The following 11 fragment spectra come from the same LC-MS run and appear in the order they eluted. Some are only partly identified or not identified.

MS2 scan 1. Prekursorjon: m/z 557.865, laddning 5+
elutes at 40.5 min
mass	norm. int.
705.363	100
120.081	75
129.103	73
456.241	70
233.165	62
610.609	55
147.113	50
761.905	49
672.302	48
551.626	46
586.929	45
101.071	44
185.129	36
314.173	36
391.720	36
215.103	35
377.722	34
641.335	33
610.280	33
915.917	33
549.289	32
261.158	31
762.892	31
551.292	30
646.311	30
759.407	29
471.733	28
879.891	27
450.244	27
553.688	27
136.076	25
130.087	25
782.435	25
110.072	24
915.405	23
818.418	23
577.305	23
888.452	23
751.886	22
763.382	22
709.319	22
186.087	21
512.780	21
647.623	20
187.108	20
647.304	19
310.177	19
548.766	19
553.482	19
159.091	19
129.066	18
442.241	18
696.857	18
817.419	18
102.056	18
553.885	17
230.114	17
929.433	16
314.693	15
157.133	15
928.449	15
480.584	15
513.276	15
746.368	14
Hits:
1. VDVVGATQGQAGSCSRGPGDGGSRDHWK picked at isotope +1 - very likely
Cleavages seen: 7 of 27 | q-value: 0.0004 | Residues whose order the peaks leave open: V1-D2, V4-Q8, G9-Q10, G12-D20, G21-W27
What each peak is: imm Q (101.071), imm H (110.072), y1-H2O (129.103), y1-NH3 (130.087), y1 (147.113), imm W (159.091), a2 (187.108), b2 (215.103), internal GAT (230.114), b3 (314.173), y8^2 (471.733), y17^3 (586.929), y18^3 (610.609), y20^3 (672.302), y17^2 (879.891), y18^2 (915.405)

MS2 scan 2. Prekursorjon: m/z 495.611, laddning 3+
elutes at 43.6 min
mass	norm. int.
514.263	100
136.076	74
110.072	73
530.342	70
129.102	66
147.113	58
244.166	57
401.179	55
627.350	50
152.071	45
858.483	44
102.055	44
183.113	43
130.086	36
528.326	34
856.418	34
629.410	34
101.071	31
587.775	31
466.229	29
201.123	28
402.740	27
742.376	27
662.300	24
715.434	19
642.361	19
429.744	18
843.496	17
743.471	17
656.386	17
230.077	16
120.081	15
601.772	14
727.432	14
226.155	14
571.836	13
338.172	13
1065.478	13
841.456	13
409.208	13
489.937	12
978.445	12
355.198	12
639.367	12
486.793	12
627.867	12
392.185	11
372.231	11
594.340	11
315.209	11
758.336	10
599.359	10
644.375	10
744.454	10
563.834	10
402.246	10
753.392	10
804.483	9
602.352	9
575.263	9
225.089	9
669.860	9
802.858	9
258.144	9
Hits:
1. REDLLN[Deamidated]NVARVGK - near certain
Cleavages seen: 7 of 12 | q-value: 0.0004 | Residues whose order the peaks leave open: R1-D3, A9-G12
What each peak is: imm E (102.055), y1-H2O (129.102), y1-NH3 (130.086), y1 (147.113), y6^2 (315.209), y7^2 (372.231), b3 (401.179), y8^2 (429.744), precursor-NH3^3 (489.937), b4 (514.263), y5 (530.342), b5 (627.350), y6 (629.410), b12^2 (669.860), b6 (742.376), y8-NH3 (841.456), b7 (856.418), y8 (858.483)

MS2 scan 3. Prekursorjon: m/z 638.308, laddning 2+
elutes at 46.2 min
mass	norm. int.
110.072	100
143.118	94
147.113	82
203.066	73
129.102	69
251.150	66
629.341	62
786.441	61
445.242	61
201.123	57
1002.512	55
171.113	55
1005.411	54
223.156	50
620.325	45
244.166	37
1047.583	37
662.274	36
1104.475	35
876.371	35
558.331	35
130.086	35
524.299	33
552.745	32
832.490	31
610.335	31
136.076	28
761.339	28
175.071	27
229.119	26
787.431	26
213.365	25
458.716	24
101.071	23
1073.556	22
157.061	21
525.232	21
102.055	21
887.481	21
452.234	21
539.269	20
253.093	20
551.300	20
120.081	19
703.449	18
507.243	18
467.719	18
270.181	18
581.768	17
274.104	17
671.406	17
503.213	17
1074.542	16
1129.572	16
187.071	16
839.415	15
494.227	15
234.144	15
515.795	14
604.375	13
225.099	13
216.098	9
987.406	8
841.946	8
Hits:
1. GIVEDVHCGSMK picked at isotope +1 - very likely
Cleavages seen: 6 of 11 | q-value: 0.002 | Residues whose order the peaks leave open: G1-I2, H7-M11
What each peak is: imm E (102.055), imm H (110.072), y1-H2O (129.102), y1-NH3 (130.086), a2 (143.118), y1 (147.113), b2 (171.113), b3 (270.181), y9^2 (503.213), y10^2 (552.745), y6 (662.274), y7 (761.339), y8 (876.371), y9-H2O (987.406), y9 (1005.411), y10 (1104.475)

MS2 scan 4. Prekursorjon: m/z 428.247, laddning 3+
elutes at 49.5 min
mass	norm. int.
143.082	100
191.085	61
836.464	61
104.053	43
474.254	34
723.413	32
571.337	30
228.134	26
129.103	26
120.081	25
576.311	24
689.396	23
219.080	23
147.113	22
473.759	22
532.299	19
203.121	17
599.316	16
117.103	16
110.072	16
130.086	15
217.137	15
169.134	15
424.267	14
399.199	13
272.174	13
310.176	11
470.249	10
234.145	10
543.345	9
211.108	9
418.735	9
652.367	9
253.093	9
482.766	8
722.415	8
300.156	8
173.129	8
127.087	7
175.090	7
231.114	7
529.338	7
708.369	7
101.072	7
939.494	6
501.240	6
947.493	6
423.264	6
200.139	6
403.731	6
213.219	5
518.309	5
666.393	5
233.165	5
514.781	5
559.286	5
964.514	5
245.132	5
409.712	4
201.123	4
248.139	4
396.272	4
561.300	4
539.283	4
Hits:
1. PRGLFISIHDK - very likely
Cleavages seen: 5 of 10 | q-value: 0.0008 | Residues whose order the peaks leave open: P1-L4, S7-I8, H9-D10
What each peak is: imm H (110.072), imm F (120.081), y1-H2O (129.103), y1-NH3 (130.086), y1 (147.113), a4 (396.272), y3 (399.199), b4 (424.267), a5 (543.345), b5 (571.337), y5 (599.316)

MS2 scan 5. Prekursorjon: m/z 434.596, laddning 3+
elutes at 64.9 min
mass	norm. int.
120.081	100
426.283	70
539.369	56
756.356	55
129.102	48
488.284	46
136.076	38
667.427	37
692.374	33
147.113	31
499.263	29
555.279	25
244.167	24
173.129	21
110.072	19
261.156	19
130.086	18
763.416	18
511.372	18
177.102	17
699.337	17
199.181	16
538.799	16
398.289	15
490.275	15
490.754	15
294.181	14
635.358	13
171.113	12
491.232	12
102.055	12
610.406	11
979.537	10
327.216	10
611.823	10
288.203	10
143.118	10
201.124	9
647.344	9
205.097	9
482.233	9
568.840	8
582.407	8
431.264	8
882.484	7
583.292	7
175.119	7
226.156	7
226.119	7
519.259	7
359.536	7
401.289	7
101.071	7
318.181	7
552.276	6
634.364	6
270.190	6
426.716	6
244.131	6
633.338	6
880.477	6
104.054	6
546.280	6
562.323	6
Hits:
1. RAVVLAGFGGLNK - near certain
Cleavages seen: 9 of 12 | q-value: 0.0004 | Residues whose order the peaks leave open: R1-V3, G10-L11
What each peak is: imm F (120.081), y1-H2O (129.102), y1-NH3 (130.086), internal AV-CO (143.118), y1 (147.113), internal AV (171.113), internal GF-CO (177.102), internal GF (205.097), y2-NH3 (244.131), y2 (261.156), b5^2 (270.190), y6^2 (318.181), b3 (327.216), a4 (398.289), b4 (426.283), y4 (431.264), y5 (488.284), a5 (511.372), b5 (539.369), a6 (582.407), b6 (610.406), y6 (635.358), b7 (667.427), y7 (692.374), y8 (763.416)

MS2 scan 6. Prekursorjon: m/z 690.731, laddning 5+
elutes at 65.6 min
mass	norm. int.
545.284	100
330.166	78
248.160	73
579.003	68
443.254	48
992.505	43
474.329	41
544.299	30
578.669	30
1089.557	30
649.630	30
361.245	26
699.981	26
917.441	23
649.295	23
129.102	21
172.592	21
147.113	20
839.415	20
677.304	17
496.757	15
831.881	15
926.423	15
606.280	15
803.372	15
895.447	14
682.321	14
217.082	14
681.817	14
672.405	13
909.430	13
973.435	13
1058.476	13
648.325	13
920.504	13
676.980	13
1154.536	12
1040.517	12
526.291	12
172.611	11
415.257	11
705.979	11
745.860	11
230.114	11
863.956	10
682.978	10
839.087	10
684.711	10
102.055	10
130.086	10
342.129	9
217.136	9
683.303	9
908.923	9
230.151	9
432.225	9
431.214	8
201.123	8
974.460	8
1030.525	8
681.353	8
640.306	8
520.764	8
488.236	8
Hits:
1. KPSPFLSHSGDHEAN[Deamidated]GPGETSLNPPGFATATAEK - likely
What each peak is: imm E (102.055), y1-H2O (129.102), y1-NH3 (130.086), y1 (147.113), y3-NH3 (330.166), y4-NH3 (431.214), y10^2 (496.757), y11^2 (545.284), b18^3 (606.280), b19^3 (649.295), b19^3 iso1 (649.630), b20^3 (682.978), b14^2 (745.860), b15^2 (803.372), b16^2 (831.881), y9 (895.447), b18^2 (908.923), b18^2 iso1 (909.430), b19^2 (973.435), y10 (992.505), b21-H2O^2 (1058.476), y11 (1089.557)

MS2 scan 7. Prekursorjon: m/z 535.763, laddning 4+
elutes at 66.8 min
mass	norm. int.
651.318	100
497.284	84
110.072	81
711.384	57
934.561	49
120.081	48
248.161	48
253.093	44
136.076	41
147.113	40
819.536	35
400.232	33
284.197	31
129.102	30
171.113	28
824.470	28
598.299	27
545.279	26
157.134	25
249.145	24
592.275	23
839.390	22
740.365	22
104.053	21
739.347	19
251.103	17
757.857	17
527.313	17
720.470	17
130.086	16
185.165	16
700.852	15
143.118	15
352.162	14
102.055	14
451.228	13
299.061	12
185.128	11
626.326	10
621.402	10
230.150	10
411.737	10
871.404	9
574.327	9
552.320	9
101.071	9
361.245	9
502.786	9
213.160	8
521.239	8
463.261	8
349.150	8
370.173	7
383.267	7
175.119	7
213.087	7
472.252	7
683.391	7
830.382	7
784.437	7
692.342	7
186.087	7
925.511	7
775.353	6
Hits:
1. SRLDSRTCVAPDVFAENMK picked at isotope +1 - very likely
Cleavages seen: 7 of 18 | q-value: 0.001 | Residues whose order the peaks leave open: S1-D4, S5-A10, P11-D12, E16-M18
What each peak is: imm E (102.055), imm M (104.053), imm F (120.081), y1-H2O (129.102), y1-NH3 (130.086), y1 (147.113), y6^2 (370.173), b4 (472.252), y4 (521.239), b10^2 (545.279), y5 (592.275), b12^2 (651.318), b13-NH3^2 (692.342), b13^2 (700.852), y6 (739.347)

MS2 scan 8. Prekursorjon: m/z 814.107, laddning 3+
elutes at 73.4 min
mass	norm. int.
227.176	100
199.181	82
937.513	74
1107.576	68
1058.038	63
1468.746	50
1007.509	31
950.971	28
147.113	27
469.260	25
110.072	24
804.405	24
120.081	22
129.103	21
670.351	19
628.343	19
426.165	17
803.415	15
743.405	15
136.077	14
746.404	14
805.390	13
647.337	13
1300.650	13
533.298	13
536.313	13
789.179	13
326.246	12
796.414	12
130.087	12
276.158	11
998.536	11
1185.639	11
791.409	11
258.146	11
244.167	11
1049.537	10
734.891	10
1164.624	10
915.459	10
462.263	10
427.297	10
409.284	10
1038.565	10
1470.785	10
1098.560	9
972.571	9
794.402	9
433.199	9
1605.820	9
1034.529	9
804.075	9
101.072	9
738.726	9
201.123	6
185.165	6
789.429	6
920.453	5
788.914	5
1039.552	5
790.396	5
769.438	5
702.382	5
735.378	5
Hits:
1. LLVTLASHHPADFTPAVHASLDK - near certain
Cleavages seen: 16 of 22 | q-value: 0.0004 | Residues whose order the peaks leave open: S7-H8, P10-A11, P15-A16, S20-D22
What each peak is: imm H (110.072), imm F (120.081), y1-H2O (129.103), y1-NH3 (130.087), y1 (147.113), a2 (199.181), internal VT (201.123), b2 (227.176), y5-H2O^2 (258.146), b3 (326.246), b4-H2O (409.284), b4 (427.297), internal ASHH (433.199), y4 (462.263), y9^2 (469.260), y5 (533.298), b12^2 (628.343), y6 (670.351), y14^2 (734.891), b14-H2O^2 (743.405), y7 (769.438), y15-H2O^2 (794.402), y15^2 (803.415), y17^2 (915.459), y9 (937.513), y18^2 (950.971), b9 (972.571), y19^2 (1007.509), y10 (1038.565), y20-NH3^2 (1049.537), y20^2 (1058.038), y21-H2O^2 (1098.560), y21^2 (1107.576), y11 (1185.639), y12 (1300.650), y14 (1468.746), y15 (1605.820)

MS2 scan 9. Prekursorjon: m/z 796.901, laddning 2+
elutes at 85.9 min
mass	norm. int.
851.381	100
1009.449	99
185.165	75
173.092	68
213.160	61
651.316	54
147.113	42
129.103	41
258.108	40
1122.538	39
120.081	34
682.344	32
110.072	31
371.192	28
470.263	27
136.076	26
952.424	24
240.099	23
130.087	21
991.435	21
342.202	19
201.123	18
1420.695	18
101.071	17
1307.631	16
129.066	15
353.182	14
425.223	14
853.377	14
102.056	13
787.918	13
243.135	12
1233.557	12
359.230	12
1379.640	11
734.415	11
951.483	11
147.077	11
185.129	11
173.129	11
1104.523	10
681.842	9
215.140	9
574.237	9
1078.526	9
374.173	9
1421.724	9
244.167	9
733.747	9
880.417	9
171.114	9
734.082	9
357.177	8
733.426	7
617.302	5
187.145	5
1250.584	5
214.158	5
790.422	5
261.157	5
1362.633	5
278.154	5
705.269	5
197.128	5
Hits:
1. VIEQLGTPCPEFMK picked at isotope +1 - near certain
Cleavages seen: 10 of 13 | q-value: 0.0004 | Residues whose order the peaks leave open: V1-I2, P8-C9, P10-E11
What each peak is: imm Q (101.071), imm E (102.056), imm F (120.081), y1-H2O (129.103), y1-NH3 (130.087), y1 (147.113), internal LG (171.114), a2 (185.165), b2 (213.160), internal IE-CO (215.140), internal EQ-H2O (240.099), internal IE (243.135), internal EQ (258.108), y2 (278.154), b3 (342.202), internal IEQ-H2O (353.182), internal IEQ (371.192), internal PEF (374.173), y3 (425.223), b4 (470.263), internal PCPEF (574.237), y5 (651.316), y7 (851.381), y8 (952.424), y9-H2O (991.435), y9 (1009.449), y10-H2O (1104.523), y10 (1122.538), y11-NH3 (1233.557), y11 (1250.584), y12 (1379.640)

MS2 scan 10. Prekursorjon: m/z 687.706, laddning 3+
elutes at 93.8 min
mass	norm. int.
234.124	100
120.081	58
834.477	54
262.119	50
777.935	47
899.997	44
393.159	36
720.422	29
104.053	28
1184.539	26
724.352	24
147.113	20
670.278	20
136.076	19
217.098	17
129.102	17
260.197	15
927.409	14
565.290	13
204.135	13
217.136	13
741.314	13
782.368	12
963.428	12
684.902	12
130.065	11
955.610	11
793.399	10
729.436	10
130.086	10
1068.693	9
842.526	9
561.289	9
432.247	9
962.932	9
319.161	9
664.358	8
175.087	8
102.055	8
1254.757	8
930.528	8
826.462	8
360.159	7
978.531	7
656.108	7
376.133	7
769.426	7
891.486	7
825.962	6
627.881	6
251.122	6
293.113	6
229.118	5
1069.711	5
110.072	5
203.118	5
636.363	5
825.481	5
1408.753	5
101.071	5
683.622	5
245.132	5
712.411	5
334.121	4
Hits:
1. NFMLDANGELLIRNAQLK picked at isotope +1 - near certain
Cleavages seen: 12 of 17 | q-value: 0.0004 | Residues whose order the peaks leave open: N1-F2, G8-E9, R13-Q16
What each peak is: imm Q (101.071), imm E (102.055), imm M (104.053), imm F (120.081), y1-H2O (129.102), y1-NH3 (130.086), y1 (147.113), internal ML-CO (217.136), internal LD (229.118), a2 (234.124), internal ML (245.132), y2 (260.197), b2 (262.119), internal MLD (360.159), b3-NH3 (376.133), b3 (393.159), y11^2 (627.881), y12^2 (684.902), y6-NH3 (712.411), y13^2 (720.422), y6 (729.436), y14-NH3^2 (769.426), y14^2 (777.935), y15-NH3^2 (825.962), y15-NH3^2 iso1 (826.462), y15^2 (834.477), y7 (842.526), y16-NH3^2 (891.486), y16^2 (899.997), y8 (955.610), y9 (1068.693), y11 (1254.757)

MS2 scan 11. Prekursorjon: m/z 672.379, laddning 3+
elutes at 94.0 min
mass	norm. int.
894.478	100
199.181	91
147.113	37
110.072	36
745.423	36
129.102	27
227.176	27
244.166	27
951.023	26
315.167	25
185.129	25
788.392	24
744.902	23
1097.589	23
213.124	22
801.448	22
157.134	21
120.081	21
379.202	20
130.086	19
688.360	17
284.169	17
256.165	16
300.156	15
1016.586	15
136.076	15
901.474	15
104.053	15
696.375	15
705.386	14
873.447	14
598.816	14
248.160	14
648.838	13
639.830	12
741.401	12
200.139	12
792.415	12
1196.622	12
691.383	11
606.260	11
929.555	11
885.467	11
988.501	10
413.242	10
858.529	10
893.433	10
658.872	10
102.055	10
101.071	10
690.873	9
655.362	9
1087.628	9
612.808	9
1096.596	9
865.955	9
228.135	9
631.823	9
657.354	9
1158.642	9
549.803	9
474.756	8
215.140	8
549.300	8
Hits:
1. LLGELLLDRHNFTIMTK picked at isotope +1 - very likely
2. LLGELILDRHNFTIMTK picked at isotope +1 - long shot
I/L variants: identical fragment masses.
Cleavages seen: 10 of 16 | Residues whose order the peaks leave open: D8-I14
What each peak is, assuming the first: imm E (102.055), imm M (104.053), imm H (110.072), imm F (120.081), y1-H2O (129.102), y1-NH3 (130.086), y1 (147.113), a2 (199.181), internal TI (215.140), b2 (227.176), y2 (248.160), internal LGE (300.156), y3 (379.202), b4 (413.242), y10^2 (631.823), y11^2 (688.360), y12^2 (744.902), y13^2 (801.448), y14^2 (865.955), y15-H2O^2 (885.467), y15^2 (894.478), y16^2 (951.023)

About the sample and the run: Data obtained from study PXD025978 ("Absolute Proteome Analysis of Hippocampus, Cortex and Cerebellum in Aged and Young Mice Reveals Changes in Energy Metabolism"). Sampled organism(s): Mus musculus. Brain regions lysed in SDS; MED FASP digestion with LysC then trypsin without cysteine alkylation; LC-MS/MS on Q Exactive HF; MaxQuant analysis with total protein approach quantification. Sample conditions: strain: C57BL/10J; extract: SDS lysate, MED FASP LysC and trypsin digest. Proteins were cut into peptides with trypsin. Instrument = Q Exactive HF; fragmentation = HCD.